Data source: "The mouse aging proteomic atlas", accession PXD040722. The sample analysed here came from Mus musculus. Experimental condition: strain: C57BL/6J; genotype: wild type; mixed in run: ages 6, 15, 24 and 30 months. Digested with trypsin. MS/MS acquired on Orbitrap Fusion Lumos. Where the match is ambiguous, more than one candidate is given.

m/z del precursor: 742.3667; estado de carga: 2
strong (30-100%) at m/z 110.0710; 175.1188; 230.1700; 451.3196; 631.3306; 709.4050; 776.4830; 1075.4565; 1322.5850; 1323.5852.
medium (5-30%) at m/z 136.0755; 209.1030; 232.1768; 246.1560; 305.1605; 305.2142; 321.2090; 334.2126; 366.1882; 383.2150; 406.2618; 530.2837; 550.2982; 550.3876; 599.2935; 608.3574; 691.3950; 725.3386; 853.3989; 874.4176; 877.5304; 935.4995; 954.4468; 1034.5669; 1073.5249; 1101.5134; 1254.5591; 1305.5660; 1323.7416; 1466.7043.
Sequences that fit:
1) [TMTpro]-SW[Dioxidation]NETFHAR: 90%
PTMs: a TMTpro tag on the N-terminus and dioxidation on W2
Calculated monoisotopic mass: 1482.7176 Da
Bond coverage: 6 of 8
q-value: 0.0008
Taxon: Mus musculus
Residues whose order the peaks leave open: S1-W2, N3-E4
Marked peaks: [(175.12, "y1"), (246.16, "y2"), (383.22, "y3"), (530.28, "y4"), (631.33, "y5"), (874.42, "y7"), (853.40, "b4"), (954.45, "b5"), (1101.51, "b6"), (366.19, "y3-NH3"), (1075.46, "y8-NH3"), (1073.52, "a6"), (110.07, "imm(H)"), (305.21, "intact tag")]